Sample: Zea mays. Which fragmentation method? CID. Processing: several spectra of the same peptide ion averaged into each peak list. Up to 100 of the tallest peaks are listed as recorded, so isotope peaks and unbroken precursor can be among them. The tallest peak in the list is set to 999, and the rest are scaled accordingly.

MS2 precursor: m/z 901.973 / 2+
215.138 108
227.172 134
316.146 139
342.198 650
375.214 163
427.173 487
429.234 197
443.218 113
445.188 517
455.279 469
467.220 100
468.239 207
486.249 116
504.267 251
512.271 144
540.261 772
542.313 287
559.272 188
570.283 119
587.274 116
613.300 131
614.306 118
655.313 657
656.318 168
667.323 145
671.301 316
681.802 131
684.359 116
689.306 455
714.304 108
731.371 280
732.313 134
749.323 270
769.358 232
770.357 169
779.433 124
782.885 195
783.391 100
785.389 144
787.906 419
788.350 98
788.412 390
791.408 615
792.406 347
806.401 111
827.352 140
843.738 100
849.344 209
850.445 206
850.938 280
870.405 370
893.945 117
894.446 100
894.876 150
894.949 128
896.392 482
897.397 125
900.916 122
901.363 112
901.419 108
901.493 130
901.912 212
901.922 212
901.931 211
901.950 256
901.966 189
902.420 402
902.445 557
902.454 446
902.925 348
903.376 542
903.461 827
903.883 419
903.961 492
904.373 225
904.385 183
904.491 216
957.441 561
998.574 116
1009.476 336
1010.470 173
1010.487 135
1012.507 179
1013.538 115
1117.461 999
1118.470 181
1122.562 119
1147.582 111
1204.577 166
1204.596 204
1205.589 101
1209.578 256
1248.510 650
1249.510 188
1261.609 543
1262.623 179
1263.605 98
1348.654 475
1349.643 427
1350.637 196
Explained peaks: y3 375.214; y4 504.267; y7 791.408; y8 904.491; y10 1147.582; y11 1204.596; y12 1261.609; y13 1348.654; y14++ 731.371; y15++ 787.906; b3 342.198; b4 455.279; b5 542.313; b8 785.389; b10 1012.507; y4-H2O 486.249; precursor++ 901.966; int SLEV 429.234; y15++ 13C 788.412; y7 13C 792.406; y11 13C 1205.589; y12 13C 1262.623; y12 13C2 1263.605; y13 13C 1349.643; y13 13C2 1350.637
Potential peptides: {"DIIISGGENISSLEVEK": "very high"}
Modifications: none | Chemical formula: C77H131N19O30 | Matched intensity: 27% | Bonds covered: 11 of 16